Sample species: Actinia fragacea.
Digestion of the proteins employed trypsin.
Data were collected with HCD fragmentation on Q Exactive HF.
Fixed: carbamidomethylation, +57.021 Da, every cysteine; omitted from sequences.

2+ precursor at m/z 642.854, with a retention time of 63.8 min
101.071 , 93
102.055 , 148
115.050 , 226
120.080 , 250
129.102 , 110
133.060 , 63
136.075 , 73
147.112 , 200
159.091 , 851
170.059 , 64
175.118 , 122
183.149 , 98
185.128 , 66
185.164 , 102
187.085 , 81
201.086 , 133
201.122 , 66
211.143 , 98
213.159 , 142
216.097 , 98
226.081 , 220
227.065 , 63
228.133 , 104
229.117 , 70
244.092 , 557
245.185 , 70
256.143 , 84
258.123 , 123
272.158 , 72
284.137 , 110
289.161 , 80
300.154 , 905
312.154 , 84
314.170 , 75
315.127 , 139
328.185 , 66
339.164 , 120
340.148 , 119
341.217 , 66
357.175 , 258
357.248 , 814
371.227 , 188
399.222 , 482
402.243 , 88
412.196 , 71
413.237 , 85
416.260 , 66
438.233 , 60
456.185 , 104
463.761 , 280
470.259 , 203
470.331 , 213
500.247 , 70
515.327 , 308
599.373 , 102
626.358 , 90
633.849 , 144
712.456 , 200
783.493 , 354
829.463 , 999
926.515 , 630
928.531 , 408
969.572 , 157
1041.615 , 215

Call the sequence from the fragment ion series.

The precursor, m/z 642.854 with charge state 2+, has neutral mass 1283.693 Da.

y ladder as read from the C-terminus, with water plus a proton (19.018) as the base:
y1 175.118: +156.100 = R
y2 289.161: +114.043 = N
y3 402.243: +113.082 = L/I
y4 515.327: +113.084 = L/I
y6 829.463: +314.136 = a gap that may be Q + W (this step gives no order)
y7 928.531: +99.068 = V
y8 1041.615: +113.084 = L/I
Taking the last y ion from MH+ leaves 243.09 = a gap that may be D + Q, or E + N, or G + W (this step gives no order)

b series, read from the N-terminus, starting from a proton (1.007):
b2 244.092: +243.085 = a gap that may be D + Q, or E + N, or G + W (this step gives no order)
b3 357.175: +113.083 = L/I

Reading, N- to C-terminus: [gap 243.085]LV[gap 314.136]LLNR (unresolved stretches are given as masses). Each L may be isoleucine.

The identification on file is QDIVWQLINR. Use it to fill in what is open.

- QD: calculated 243.086, observed 243.085
- WQ: calculated 314.138, observed 314.136
Whole peptide: calculated 1283.699 Da, measured 1283.693.

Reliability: high
Fragment matches:
101.071 → a(1)
159.091 → immonium W
175.118 → y(1)
216.097 → a(2)
226.081 → b(2)-H2O
227.065 → b(2)-NH3
244.092 → b(2)
289.161 → y(2)
328.185 → internal DIV
339.164 → b(3)-H2O
340.148 → b(3)-NH3
341.217 → internal LIN
357.175 → b(3)
402.243 → y(3)
438.233 → b(4)-H2O
515.327 → y(4)
626.358 → y(5)-NH3
633.849 → precursor-H2O++
829.463 → y(6)
928.531 → y(7)
1041.615 → y(8)